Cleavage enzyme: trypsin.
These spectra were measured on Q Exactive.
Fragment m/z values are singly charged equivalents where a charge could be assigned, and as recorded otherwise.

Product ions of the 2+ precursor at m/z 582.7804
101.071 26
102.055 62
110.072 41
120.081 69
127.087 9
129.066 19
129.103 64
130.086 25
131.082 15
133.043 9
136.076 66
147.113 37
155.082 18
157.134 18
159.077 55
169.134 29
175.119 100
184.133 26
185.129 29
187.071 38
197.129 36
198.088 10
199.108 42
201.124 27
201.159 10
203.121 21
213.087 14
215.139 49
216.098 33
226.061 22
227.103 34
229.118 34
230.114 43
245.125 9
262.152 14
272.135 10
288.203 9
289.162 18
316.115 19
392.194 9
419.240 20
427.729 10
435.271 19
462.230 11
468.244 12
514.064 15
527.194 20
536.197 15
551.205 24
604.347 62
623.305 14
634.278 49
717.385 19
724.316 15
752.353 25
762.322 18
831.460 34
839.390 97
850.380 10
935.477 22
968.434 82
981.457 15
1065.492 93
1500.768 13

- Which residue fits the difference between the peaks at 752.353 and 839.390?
  A difference of 87.037 is observed; it matches serine (S), residue mass 87.032.

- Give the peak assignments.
  175.119 (y1), 839.390 (y7), 1065.492 (y9), 968.434 (y8), 120.081 (F immonium), 102.055 (E immonium), 197.129 (b2), 169.134 (a2), 752.353 (y6), 435.271 (y3), 288.203 (y2)

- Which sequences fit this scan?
  1. VPESSDDFLR - high

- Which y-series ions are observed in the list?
  y1, y2, y3, y6, y7, y8 and y9.

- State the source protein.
  Uncharacterized protein (Tb10.61.2920, Q388K3), residues 64 to 73.

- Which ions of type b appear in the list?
  b2.

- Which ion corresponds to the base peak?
  m/z 175.119, ion y1, the last residue (R), charge 1+.